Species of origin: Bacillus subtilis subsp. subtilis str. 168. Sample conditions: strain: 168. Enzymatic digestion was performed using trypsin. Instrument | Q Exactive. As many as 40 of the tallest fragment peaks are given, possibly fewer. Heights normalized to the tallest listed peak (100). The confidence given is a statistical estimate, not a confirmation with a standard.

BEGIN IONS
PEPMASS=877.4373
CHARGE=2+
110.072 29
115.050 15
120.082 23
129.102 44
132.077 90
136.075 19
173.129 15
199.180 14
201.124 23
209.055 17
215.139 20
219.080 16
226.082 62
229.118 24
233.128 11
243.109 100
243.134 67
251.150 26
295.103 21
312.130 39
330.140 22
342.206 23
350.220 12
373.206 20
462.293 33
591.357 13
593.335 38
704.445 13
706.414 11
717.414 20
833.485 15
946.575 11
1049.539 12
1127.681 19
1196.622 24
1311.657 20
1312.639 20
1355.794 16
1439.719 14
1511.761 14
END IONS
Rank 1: NQSLDFDDLIMTTIK (confident, 99%)
Mods: none; Molecular formula: C76H124N18O27S; Theoretical neutral mass: 1752.8604 Da; Precursor error: -0.2 ppm; Bonds covered: 8 of 14; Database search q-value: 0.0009; Protein's organism: Bacillus subtilis; Precursor neutral mass: 1752.860 Da; Order not fixed by the main ion series: N1-Q2, D7-L9, T12-K15
Fragment matches: 462.293 -> y4, 593.335 -> y5, 706.414 -> y6, 1049.539 -> y9, 1196.622 -> y10, 1311.657 -> y11, 1511.761 -> y13, 243.109 -> b2, 330.140 -> b3, 129.102 -> y1-H2O, 226.082 -> b2-NH3, 312.130 -> b3-H2O, 120.082 -> immonium F